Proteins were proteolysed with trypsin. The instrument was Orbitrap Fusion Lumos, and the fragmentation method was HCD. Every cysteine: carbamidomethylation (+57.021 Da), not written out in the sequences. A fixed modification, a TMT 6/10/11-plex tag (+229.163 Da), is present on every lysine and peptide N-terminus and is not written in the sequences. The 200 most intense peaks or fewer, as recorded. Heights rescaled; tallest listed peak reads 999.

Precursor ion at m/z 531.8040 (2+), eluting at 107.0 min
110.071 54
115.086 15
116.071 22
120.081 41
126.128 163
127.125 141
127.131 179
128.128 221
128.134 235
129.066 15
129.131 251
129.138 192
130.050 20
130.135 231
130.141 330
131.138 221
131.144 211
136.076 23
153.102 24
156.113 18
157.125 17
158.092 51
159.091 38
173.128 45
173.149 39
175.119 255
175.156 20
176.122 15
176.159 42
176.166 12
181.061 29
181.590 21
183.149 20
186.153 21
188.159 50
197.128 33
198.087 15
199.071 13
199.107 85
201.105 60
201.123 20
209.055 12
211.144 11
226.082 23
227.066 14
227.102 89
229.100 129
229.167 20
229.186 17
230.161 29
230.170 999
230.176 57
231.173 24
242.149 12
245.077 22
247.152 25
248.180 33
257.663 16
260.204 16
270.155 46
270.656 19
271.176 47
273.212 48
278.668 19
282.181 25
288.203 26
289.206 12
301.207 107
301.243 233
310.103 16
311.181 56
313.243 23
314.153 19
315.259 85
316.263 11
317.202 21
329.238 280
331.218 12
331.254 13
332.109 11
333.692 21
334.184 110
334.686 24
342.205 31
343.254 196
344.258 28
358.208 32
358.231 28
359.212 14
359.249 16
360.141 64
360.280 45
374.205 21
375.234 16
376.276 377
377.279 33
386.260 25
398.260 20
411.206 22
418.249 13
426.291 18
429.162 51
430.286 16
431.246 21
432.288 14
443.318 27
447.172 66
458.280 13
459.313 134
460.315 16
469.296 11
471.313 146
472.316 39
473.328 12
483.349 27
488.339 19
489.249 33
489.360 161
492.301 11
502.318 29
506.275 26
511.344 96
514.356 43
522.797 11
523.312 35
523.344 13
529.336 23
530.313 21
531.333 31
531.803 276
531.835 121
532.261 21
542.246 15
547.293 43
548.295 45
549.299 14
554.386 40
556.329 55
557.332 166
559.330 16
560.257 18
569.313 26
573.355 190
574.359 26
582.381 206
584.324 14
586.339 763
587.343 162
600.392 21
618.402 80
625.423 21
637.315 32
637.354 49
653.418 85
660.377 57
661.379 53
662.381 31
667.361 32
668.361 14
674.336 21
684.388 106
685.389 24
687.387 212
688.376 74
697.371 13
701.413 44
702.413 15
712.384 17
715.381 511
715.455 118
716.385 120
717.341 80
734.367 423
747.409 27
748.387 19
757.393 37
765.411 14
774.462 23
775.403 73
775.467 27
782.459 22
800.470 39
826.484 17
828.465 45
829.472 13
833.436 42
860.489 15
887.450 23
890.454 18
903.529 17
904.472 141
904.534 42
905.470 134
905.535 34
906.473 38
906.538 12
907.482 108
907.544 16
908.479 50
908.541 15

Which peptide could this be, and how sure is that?
VPMMSLR 99%

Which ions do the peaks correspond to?
175.119	y1
288.203	y2
375.234	y3
506.275	y4
637.315	y5
734.367	y6
329.238	b1
426.291	b2
557.332	b3
688.376	b4
775.403	b5
158.092	y1-NH3
271.176	y2-NH3
358.208	y3-NH3
489.249	y4-NH3
717.341	y6-NH3
757.393	b5-H2O
301.243	a1
529.336	a3
660.377	a4
747.409	a5
522.797	precursor-H2O++
531.803	precursor++
360.141	PMM internal
447.172	PMMS internal
560.257	PMMSL internal
230.170	cleaved tag
126.128	tag reporter
127.125	tag reporter
127.131	tag reporter
128.128	tag reporter
128.134	tag reporter
129.131	tag reporter
129.138	tag reporter
130.135	tag reporter
130.141	tag reporter
131.138	tag reporter
131.144	tag reporter
176.122	y1 M+1
231.173	cleaved tag M+1
289.206	y2 M+1
359.212	y3-NH3 M+1
Likely co-fragmented peptide: APIAAPEPELK (3+, m/z 531.99): y1 376.276, b2 398.260, y2 489.360, b3 511.344, b4 582.381, y3 618.402, b5 653.418, y4 715.455